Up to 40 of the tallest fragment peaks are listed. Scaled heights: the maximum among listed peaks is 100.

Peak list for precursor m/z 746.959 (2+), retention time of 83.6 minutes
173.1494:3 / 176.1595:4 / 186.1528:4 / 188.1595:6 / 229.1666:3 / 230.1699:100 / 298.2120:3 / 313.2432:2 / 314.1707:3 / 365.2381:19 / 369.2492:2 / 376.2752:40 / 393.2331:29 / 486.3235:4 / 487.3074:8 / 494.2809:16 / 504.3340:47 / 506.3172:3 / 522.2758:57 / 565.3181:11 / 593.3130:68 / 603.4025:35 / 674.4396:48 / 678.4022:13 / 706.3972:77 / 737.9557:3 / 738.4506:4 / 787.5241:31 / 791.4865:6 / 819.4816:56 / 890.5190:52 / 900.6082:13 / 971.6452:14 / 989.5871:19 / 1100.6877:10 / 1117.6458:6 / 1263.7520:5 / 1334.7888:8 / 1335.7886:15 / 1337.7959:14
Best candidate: [TMT6plex]-YEALLAVQK[TMT6plex]
Assignment confidence: 0.99
PTMs: a TMT 6/10/11-plex tag on the N-terminus and a TMT 6/10/11-plex tag on K9
Theoretical neutral mass: 1491.9067 Da
Intensity explained: 92%
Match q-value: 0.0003
Protein's organism: Drosophila melanogaster
Fragment matches:
intact tag 230.17
int ALL 298.21
int EAL 314.17
a1 365.24
int ALLA 369.25
y1 376.28
b1 393.23
y7 2+ 486.32
y2-NH3 487.31
a2 494.28
y2 504.33
b2 522.28
a3 565.32
b3 593.31
y3 603.40
y4 674.44
a4 678.40
b4 706.40
parent-H2O 2+ 737.96
parent-NH3 2+ 738.45
y5 787.52
a5 791.49
b5 819.48
b6 890.52
y6 900.61
y7 971.65
b7 989.59
y8 1100.69
b8 1117.65

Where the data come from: The sample was prepared from Drosophila melanogaster. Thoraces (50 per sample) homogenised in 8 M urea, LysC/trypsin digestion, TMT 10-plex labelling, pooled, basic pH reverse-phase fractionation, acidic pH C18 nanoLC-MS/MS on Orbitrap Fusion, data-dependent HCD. Sample details: run type: fraction series; strain: w1118; material: thorax (skeletal muscle), male; mixed conditions: age 1 week and 8 weeks; fraction: 4. Protein cleavage by trypsin. Instrument and fragmentation method: Orbitrap Fusion, HCD.